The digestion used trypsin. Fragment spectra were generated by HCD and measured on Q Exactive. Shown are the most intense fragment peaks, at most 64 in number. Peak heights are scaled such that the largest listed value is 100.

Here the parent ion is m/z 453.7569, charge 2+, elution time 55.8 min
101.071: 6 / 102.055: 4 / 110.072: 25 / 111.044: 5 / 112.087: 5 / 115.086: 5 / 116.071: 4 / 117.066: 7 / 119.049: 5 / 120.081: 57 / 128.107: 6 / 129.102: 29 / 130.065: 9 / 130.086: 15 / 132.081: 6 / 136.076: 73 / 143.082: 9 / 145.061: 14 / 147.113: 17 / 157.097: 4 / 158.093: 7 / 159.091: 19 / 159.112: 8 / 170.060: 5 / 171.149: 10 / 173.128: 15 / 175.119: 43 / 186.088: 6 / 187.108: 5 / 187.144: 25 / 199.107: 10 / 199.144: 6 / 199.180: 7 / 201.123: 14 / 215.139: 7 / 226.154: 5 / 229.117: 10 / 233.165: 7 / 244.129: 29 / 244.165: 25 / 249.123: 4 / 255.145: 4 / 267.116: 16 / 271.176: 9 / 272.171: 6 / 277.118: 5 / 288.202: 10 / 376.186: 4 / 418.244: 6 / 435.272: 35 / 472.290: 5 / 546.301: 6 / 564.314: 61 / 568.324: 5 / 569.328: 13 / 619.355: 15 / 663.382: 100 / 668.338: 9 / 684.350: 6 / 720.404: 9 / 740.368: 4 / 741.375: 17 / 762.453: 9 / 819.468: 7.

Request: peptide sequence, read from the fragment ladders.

The precursor at m/z 453.7569, charge 2+, has a neutral mass of 905.499 Da.

y series, read from the C-terminus, starting from water plus a proton (19.018):
y1 175.119: +156.101 = R
y2 288.202: +113.083 = L/I
y3 435.272: +147.070 = F
y4 564.314: +129.042 = E
y5 663.382: +99.068 = V
y6 762.453: +99.071 = V
y7 819.468: +57.015 = G
MH+ exceeds the last y ion by 87.04, corresponding to S

b-ion series, N-terminus onward, starting at 1.007 (a proton):
b2 145.061: +144.054 = a mass that would fit G + S
b3 244.129: +99.068 = V

Match: SGVVEFLR, calculated mass 905.497 Da. The mass differences alone cannot distinguish L from I.

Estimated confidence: 0.99
Peak identities:
175.119 y_1 +R
288.202 y_2 +L
435.272 y_3 +F
564.314 y_4 +E
663.382 y_5 +V
762.453 y_6 +V
819.468 y_7 +G
145.061 b_2 +SG
244.129 b_3 +V
158.093 y_1-NH3
271.176 y_2-NH3
418.244 y_3-NH3
546.301 y_4-H2O
117.066 a_2
129.102 int(GV-CO)
157.097 int(GV)
171.149 int(VV-CO)
199.144 int(VV)
201.123 int(VE-CO)
229.117 int(VE)
249.123 int(EF-CO)
277.118 int(EF)
376.186 int(VEF)
102.055 immonium E
112.087 immonium R-NH3
120.081 immonium F